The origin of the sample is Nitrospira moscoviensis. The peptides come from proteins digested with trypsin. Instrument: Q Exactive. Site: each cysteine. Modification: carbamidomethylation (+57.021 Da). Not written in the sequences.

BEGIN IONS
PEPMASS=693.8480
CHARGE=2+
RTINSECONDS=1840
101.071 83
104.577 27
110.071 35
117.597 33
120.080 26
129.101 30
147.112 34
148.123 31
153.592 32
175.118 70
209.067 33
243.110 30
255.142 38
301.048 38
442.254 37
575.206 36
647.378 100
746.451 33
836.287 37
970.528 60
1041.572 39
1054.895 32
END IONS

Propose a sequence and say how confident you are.
GCQASHVVYLPR (very high)

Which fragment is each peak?
imm Q = 101.07, imm H = 110.07, y1 = 175.12, y2-NH3 = 255.14, y7^2 = 442.25, y5 = 647.38, y6 = 746.45, y8 = 970.53, y9 = 1041.57

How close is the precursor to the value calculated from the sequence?
The computed m/z is 693.8510; the error is therefore -4.3 ppm.